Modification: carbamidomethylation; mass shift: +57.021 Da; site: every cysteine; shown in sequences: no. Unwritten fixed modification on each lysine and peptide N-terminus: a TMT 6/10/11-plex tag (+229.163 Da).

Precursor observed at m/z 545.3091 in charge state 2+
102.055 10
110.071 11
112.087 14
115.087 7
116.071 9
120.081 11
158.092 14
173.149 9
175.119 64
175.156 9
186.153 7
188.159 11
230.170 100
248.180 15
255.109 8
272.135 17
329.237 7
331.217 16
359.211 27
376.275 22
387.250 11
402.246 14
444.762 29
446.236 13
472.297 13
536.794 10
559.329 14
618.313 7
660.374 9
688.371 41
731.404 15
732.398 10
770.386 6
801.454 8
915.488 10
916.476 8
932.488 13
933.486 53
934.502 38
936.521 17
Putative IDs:
  EISELNR, 50%
  EISEINR, 50%
Mass alone cannot separate the I and L versions.
Peak assignments for the leading candidate:
Imm-E: 102.055
Imm-R-NH3: 112.087
y1-NH3: 158.092
y1: 175.119
tag ion: 230.170
y2-NH3: 272.135
a1: 331.217
b1: 359.211
y3: 402.246
b2: 472.297
p-NH3++: 536.794
b3: 559.329
y5: 618.313
a4: 660.374
b4: 688.371
y6: 731.404
b5: 801.454

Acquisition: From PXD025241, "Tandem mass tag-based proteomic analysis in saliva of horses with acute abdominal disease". Source species: Equus caballus. Conditions of this sample: material: saliva; mixed conditions: acute abdominal disease and healthy horses with pooled internal standard. The proteins had been digested by trypsin. The instrument used was Q Exactive Plus.